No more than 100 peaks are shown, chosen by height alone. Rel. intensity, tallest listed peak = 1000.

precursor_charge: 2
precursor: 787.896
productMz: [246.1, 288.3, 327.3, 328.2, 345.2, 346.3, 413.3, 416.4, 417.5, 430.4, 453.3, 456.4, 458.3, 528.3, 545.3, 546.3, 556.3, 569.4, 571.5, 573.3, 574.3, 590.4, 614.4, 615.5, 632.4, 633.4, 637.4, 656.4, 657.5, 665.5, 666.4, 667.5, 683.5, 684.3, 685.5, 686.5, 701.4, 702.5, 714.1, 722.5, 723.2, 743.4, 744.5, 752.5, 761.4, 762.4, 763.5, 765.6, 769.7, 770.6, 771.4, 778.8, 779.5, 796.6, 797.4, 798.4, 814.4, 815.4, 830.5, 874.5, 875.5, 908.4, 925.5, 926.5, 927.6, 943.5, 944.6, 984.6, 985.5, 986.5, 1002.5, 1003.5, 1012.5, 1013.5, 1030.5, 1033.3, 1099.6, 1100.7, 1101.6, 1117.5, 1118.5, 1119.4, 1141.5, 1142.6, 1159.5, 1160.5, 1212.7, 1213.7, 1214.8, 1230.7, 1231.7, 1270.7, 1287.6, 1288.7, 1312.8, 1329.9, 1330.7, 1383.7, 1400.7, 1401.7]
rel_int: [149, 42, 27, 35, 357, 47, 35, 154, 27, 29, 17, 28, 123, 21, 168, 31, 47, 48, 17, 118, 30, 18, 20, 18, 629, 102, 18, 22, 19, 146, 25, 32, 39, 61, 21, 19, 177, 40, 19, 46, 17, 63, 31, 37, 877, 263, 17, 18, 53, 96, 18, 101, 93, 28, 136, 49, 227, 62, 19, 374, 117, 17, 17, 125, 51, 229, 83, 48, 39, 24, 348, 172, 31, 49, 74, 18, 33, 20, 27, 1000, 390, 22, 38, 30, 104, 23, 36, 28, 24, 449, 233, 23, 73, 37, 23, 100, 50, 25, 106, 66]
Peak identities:
  246.1 b2
  288.3 y2
  327.3 b3-H2O
  328.2 b3-NH3
  345.2 b3
  416.4 y3
  417.5 y3 isotope
  458.3 b4
  528.3 y4-NH3
  545.3 y4
  546.3 y4 isotope
  556.3 b5-NH3
  573.3 b5
  574.3 b5 isotope
  614.4 y5-H2O
  632.4 y5
  633.4 y5 isotope
  665.5 y11^2
  684.3 b6-NH3
  685.5 b6-NH3 isotope
  701.4 b6
  702.5 b6 isotope
  722.5 y12^2
  743.4 y6-H2O
  744.5 y6-H2O isotope
  761.4 y6
  762.4 y6 isotope
  778.8 prec-H2O^2
  797.4 b7-NH3
  798.4 b7-NH3 isotope
  814.4 b7
  815.4 b7 isotope
  874.5 y7
  875.5 y7 isotope
  925.5 b8-H2O
  926.5 b8-NH3
  927.6 b8-NH3 isotope
  943.5 b8
  944.6 b8 isotope
  984.6 y8-H2O
  1002.5 y8
  1003.5 y8 isotope
  1012.5 b9-H2O
  1013.5 b9-NH3
  1030.5 b9
  1099.6 y9-H2O
  1100.7 y9-H2O isotope
  1117.5 y9
  1118.5 y9 isotope
  1141.5 b10-H2O
  1159.5 b10
  1160.5 b10 isotope
  1212.7 y10-H2O
  1230.7 y10
  1231.7 y10 isotope
  1287.6 b11
  1288.7 b11 isotope
  1329.9 y11
  1330.7 y11 isotope
  1383.7 b12-NH3
  1400.7 b12
  1401.7 b12 isotope
Candidate: MNVIDQIESEQLR
Estimated confidence: secure
Monoisotopic mass: 1573.7770 Da
Share of listed intensity explained: 89%
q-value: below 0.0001
Observed mass: 1573.777 Da
Order not fixed by the main ion series: none

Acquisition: Species in the dataset: Bathymodiolus thermophilus and Bathymodiolus azoricus. Sample conditions: material: gill tissue. Cleaved with trypsin. MS2 resolution: low (0.5 m/z tolerance).